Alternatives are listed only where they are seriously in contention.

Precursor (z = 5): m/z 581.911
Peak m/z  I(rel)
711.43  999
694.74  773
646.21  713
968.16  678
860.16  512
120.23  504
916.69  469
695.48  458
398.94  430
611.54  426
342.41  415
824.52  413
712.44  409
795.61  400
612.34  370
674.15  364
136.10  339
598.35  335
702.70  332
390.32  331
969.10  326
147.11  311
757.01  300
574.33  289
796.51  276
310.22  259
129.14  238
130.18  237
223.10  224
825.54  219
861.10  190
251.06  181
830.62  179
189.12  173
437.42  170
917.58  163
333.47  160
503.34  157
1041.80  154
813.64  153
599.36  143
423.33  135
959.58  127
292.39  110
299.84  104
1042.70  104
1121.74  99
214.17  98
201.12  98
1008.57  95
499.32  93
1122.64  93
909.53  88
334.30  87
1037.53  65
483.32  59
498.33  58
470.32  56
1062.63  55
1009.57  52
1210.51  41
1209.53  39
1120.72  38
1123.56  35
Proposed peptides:
- VNLRDLIFCLENERETSHSLLLYK [99%]
PTMs: none | Protein: TATA-box binding protein associated factor 4 (Taf4, E9QAP7) | Protein positions: 1015-1038 | Species: Mus musculus | Measured neutral mass: 2904.519 Da
Ions assigned: imm F = 120.23 | y(1)-H2O = 129.14 | imm Y = 136.10 | y(1) = 147.11 | b(2) = 214.17 | b(5)++ = 299.84 | y(2) = 310.22 | y(3) = 423.33 | y(7)++ = 437.42 | b(4) = 483.32 | b(5) = 598.35 | b(5) isotope = 599.36 | y(15)+++ = 611.54 | y(11)++ = 674.15 | y(17)+++ = 694.74 | b(6) = 711.43 | b(6) isotope = 712.44 | y(13)++ = 795.61 | b(7) = 824.52 | b(7) isotope = 825.54 | y(14)++ = 860.16 | y(15)++ = 916.69 | y(16)++ = 968.16 | y(17)++ = 1041.80

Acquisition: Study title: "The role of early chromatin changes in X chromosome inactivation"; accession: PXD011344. Material from Mus musculus was analysed. Recorded for this sample: strain: TX1072 female embryonic stem cell line or derived clone; material: embryonic stem cell nuclear extract; extract: anti-FLAG immunoprecipitation, on-bead digest. The digest was prepared with trypsin. MS2 spectra: HCD, acquired on Orbitrap Fusion. Fragments were measured at unit resolution, so match them within 0.5 m/z.